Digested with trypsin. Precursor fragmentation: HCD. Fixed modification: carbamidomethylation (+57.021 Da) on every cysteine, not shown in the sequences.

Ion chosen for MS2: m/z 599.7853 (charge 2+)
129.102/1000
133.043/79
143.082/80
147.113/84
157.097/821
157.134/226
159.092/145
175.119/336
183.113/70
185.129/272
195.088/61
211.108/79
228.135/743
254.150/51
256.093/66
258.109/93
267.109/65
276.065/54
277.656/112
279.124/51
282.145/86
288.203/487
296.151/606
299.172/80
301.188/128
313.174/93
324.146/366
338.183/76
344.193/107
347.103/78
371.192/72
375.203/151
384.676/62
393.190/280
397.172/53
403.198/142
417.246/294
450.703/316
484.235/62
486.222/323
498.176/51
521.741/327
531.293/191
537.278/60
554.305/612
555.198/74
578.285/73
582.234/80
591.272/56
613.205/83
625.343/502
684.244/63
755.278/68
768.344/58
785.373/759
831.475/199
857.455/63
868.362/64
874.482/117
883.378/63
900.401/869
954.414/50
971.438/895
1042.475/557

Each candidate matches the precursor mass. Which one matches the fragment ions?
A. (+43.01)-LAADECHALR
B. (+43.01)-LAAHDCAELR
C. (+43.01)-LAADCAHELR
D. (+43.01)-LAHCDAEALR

The answer is C. A count of matched b and y ions gives 13 for A, 12 for B, 17 for C and 8 for D.

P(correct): 99%
Fragment ions:
129.10  a1
133.04  imm(C(cam))
143.08  internal AA
157.10  b1
175.12  y1
228.14  b2
258.11  internal AAD
267.11  internal HE
276.07  internal DC
288.20  y2
299.17  b3
313.17  y5^2
347.10  internal ADC
384.68  y6-NH3^2
393.19  y6^2
417.25  y3
450.70  y7^2
486.22  y8^2
498.18  internal CAHE
521.74  y9^2
537.28  y4-NH3
554.31  y4
591.27  precursor-NH3^2
625.34  y5
768.34  y6-NH3
785.37  y6
883.38  y7-NH3
900.40  y7
954.41  y8-NH3
971.44  y8
1042.48  y9